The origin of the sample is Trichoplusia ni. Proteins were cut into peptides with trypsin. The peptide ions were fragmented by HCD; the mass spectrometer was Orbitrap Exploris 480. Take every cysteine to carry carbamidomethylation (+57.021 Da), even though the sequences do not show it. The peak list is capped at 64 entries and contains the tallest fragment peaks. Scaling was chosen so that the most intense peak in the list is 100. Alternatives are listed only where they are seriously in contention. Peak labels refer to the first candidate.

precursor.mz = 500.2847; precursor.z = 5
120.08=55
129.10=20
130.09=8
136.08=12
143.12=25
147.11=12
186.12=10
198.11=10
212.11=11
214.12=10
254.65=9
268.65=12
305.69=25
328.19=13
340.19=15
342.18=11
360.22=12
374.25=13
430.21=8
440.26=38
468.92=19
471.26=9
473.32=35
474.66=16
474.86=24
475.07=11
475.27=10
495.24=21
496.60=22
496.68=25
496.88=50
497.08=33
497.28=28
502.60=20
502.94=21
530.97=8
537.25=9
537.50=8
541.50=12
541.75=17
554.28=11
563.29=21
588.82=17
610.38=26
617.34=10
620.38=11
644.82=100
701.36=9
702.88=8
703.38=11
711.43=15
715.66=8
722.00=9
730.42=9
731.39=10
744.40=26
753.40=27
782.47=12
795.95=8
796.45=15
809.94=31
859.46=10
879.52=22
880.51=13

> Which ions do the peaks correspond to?
  120.08 immonium F
  129.10 y1-H2O
  130.09 y1-NH3
  147.11 y1
  186.12 y2-H2O
  212.11 b3++
  268.65 b4++
  305.69 y5++
  342.18 b5++
  440.26 y8++
  468.92 b11+++
  473.32 y4
  496.68 precursor-H2O^5
  496.88 precursor-NH3^5
  497.08 precursor-NH3^5 isotope
  497.28 precursor-NH3^5 2nd isotope
  502.60 b12+++
  502.94 b12+++ isotope
  588.82 b9++
  610.38 y5
  702.88 b11++
  703.38 b11++ isotope
  711.43 y6
  744.40 b12-H2O++
  753.40 b12++
  782.47 y7
  796.45 b6
  809.94 b13++
  879.52 y8

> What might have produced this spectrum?
HRELFLSRHVETLPATHIRGK (99%)

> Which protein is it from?
Metastasis-associated protein MTA3 (LOC113504993, A0A7E5WRR6), residues 125 to 145.